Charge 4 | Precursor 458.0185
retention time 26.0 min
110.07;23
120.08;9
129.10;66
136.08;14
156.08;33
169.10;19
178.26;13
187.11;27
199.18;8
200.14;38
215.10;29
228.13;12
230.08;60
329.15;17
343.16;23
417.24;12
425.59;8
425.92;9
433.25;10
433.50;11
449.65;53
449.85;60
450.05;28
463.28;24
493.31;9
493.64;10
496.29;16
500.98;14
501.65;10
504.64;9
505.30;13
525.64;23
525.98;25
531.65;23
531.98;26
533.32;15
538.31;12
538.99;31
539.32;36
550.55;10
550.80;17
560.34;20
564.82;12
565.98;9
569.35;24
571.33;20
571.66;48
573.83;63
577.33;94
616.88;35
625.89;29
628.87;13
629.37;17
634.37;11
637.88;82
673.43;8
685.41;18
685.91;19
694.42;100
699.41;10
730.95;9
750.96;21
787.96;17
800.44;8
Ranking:
- VDNIIKAAPRKRVPDH (confident)
Molecular formula: C80H137N27O22
Theoretical neutral mass: 1828.0431 Da
Matched intensity: 55%
Bonds covered: 8 of 15
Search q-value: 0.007
From protein: T-complex protein 1 subunit beta (CCT2, P78371)
Taxon: Homo sapiens
Neutral mass: 1828.045 Da
Stretches of unproven order: A8-D15
Assigned peaks:
- 110.07: imm. H
- 156.08: y1
- 169.10: int. AP
- 187.11: a2
- 200.14: int. KA
- 215.10: b2
- 228.13: int. NI
- 230.08: int. DN
- 329.15: b3
- 343.16: int. DNI
- 425.59: y11+++
- 425.92: y11+++ isotope
- 433.25: y15++++
- 433.50: y15++++ isotope
- 463.28: y12+++
- 500.98: y13+++
- 538.31: y9++
- 538.99: y14+++
- 539.32: y14+++ isotope
- 564.82: y10-H2O++
- 573.83: y10++
- 577.33: y15+++
- 628.87: y11-H2O++
- 629.37: y11-NH3++
- 637.88: y11++
- 685.41: y12-H2O++
- 685.91: y12-NH3++
- 694.42: y12++
- 750.96: y13++

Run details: Sample source (organism): Homo sapiens. Sample conditions: material: brain tumor tissue; clinical group: medulloblastoma; extract: HLA class II immunoprecipitation (Tü39 and L243). Undigested sample; no protease applied. Fragmentation: HCD; instrument: Orbitrap Fusion Lumos.